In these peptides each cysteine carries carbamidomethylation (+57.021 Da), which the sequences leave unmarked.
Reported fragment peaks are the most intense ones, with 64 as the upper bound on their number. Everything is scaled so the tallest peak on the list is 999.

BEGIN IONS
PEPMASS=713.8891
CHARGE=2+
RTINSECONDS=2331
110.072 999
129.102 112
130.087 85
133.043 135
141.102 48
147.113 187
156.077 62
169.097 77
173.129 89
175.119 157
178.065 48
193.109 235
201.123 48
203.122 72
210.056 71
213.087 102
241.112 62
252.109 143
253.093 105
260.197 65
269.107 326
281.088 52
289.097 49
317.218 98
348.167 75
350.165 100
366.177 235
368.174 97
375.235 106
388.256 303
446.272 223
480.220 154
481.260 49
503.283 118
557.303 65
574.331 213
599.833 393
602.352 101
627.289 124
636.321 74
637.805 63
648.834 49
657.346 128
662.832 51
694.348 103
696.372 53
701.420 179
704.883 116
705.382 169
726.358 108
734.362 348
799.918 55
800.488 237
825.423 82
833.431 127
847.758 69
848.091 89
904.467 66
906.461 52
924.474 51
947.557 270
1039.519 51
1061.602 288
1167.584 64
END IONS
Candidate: IDHNFVVVN(+0.98)AGLK
Match probability: 0.99
Not ruled out: n/a
Formula: C65H103N17O19; Calculated monoisotopic mass: 1425.7616 Da; Bonds covered: 12 of 12; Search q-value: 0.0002; Protein match: 30S ribosomal protein S1 (rpsA, Q0KDH6); Position in protein: 36-48; Measured neutral mass: 1425.764 Da
Ions assigned:
mz,ion
110.072,imm H
129.102,y1-H2O
130.087,y1-NH3
147.113,y1
201.123,a2
252.109,internal HN
253.093,internal DH
260.197,y2
317.218,y3
348.167,b3-H2O
366.177,b3
388.256,y4
480.220,b4
503.283,y5
599.833,y11++
602.352,y6
627.289,b5
648.834,y12-NH3++
657.346,y12++
701.420,y7
704.883,prec-H2O++
705.382,prec-NH3++
726.358,b6
800.488,y8
825.423,b7
947.557,y9
1039.519,b9
1061.602,y10
1167.584,b11

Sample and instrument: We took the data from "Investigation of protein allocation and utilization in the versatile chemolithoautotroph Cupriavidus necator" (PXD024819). organism=Cupriavidus necator H16. Proteins were subjected to digestion with trypsin. Fragmentation was carried out by HCD, with Q Exactive HF as the instrument.